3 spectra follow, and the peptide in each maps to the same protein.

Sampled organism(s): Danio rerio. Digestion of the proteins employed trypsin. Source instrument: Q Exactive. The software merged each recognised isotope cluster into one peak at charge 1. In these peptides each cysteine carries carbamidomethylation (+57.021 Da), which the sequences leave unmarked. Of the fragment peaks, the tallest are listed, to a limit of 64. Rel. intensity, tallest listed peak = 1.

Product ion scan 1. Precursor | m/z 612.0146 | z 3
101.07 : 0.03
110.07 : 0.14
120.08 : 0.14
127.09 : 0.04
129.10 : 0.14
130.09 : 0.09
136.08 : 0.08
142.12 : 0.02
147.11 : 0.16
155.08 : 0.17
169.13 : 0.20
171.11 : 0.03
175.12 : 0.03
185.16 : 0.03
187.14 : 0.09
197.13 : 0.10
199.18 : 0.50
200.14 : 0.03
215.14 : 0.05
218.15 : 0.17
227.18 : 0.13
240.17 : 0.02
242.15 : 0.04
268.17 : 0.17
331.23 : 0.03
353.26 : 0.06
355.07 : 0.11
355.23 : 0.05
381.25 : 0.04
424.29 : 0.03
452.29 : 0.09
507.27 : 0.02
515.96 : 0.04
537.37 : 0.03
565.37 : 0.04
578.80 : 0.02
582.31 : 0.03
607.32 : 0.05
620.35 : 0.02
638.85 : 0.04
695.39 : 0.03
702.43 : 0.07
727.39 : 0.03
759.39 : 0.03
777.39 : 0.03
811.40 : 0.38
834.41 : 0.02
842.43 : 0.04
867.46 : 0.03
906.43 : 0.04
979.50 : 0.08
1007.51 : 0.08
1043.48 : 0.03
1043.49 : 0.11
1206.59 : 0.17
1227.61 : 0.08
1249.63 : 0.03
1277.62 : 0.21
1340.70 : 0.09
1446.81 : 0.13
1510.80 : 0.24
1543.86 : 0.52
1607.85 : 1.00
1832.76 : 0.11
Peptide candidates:
1. LLPGLLALHM[+15.9949]ENNAIAK, 99%
Assignments: 110.07 (immonium H); 127.09 (int PG-CO); 129.10 (y(1)-H2O); 130.09 (y(1)-NH3); 147.11 (y(1)); 155.08 (int PG); 171.11 (int GL); 199.18 (a(2)); 200.14 (y(2)-H2O); 218.15 (y(2)); 227.18 (b(2)); 268.17 (int LPG); 331.23 (y(3)); 353.26 (a(4)); 355.23 (int GLLA); 381.25 (b(4)); 452.29 (int PGLLA); 565.37 (int PGLLAL); 578.80 (y(10)²⁺); 695.39 (y(13)-CH4SO²⁺); 727.39 (y(13)²⁺); 759.39 (y(7)); 842.43 (y(8)-CH4SO); 906.43 (y(8)); 979.50 (y(9)-CH4SO); 1043.49 (y(9)); 1227.61 (y(11)); 1340.70 (y(12)); 1446.81 (y(14)-CH4SO); 1510.80 (y(14)); 1543.86 (y(15)-CH4SO); 1607.85 (y(15))

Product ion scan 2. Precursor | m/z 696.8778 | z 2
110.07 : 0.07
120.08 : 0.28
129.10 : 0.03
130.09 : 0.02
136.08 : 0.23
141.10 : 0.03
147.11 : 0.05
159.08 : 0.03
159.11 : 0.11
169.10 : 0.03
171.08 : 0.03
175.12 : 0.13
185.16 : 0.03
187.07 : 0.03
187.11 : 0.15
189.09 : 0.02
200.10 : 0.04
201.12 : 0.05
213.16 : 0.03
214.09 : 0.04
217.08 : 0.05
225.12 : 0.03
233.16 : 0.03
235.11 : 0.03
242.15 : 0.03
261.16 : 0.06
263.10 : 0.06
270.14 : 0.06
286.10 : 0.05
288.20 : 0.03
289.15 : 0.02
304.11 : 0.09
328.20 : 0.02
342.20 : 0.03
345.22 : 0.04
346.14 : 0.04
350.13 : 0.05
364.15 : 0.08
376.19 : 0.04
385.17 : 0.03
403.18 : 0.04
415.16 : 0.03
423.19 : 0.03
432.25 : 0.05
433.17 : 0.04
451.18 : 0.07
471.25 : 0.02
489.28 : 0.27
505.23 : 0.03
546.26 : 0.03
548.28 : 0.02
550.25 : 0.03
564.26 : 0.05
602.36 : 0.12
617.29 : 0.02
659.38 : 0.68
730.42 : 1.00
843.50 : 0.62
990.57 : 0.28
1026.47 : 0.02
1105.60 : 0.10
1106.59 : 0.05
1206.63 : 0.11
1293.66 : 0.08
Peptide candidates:
1. VSTDFLAGLGSGLR, 99%
Assignments: 120.08 (immonium F); 159.11 (a(2)); 169.10 (b(2)-H2O); 171.08 (int ST-H2O); 175.12 (y(1)); 187.11 (b(2)); 189.09 (int ST); 217.08 (int TD); 233.16 (int FL-CO); 235.11 (int DF-CO); 242.15 (int LAG); 261.16 (int FL); 263.10 (int DF); 270.14 (b(3)-H2O); 286.10 (int STD-H2O); 288.20 (y(2)); 304.11 (int STD); 328.20 (y(3)-NH3); 345.22 (y(3)); 346.14 (int TDF-H2O); 364.15 (int TDF); 376.19 (int DFL); 385.17 (b(4)-H2O); 403.18 (b(4)); 432.25 (y(4)); 451.18 (int STDF); 489.28 (y(5)); 550.25 (b(5)); 602.36 (y(6)); 659.38 (y(7)); 730.42 (y(8)); 843.50 (y(9)); 990.57 (y(10)); 1105.60 (y(11))

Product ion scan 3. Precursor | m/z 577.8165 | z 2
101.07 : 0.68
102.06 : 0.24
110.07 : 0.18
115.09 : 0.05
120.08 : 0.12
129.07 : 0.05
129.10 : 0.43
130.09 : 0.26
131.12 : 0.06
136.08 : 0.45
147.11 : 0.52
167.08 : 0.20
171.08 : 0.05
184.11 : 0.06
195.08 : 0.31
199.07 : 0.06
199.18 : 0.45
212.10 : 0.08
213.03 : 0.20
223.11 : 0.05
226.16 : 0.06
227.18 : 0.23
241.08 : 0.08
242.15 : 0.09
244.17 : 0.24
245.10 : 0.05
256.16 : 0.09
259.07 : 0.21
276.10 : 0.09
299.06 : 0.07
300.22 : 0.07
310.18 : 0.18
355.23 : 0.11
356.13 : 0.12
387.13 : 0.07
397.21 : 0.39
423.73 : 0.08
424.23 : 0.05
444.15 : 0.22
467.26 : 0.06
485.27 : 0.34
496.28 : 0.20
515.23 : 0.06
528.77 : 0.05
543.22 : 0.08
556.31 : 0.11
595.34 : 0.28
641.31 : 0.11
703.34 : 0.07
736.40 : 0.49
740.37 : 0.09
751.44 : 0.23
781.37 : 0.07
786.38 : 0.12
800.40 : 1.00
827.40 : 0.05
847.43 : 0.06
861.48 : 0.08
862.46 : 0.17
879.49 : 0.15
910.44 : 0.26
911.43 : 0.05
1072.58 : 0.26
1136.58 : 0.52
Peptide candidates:
1. ILQPM[+15.9949]APGSPK, 99%
Assignments: 101.07 (immonium Q); 129.10 (y(1)-H2O); 130.09 (y(1)-NH3); 147.11 (y(1)); 199.18 (a(2)); 226.16 (y(2)-H2O); 227.18 (b(2)); 244.17 (y(2)); 355.23 (b(3)); 467.26 (y(5)-H2O); 485.27 (y(5)); 556.31 (y(6)); 703.34 (y(7)); 736.40 (y(8)-CH4SO); 800.40 (y(8)); 910.44 (y(9)-H2O); 911.43 (y(9)-NH3)

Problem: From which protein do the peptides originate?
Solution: Chondroadherin-like protein (chadlb, F1Q881).

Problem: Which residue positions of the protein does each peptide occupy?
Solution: ILQPMAPGSPK (283-293), LLPGLLALHMENNAIAK (502-518), VSTDFLAGLGSGLR (616-629).

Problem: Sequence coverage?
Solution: 42/765 residues (5%).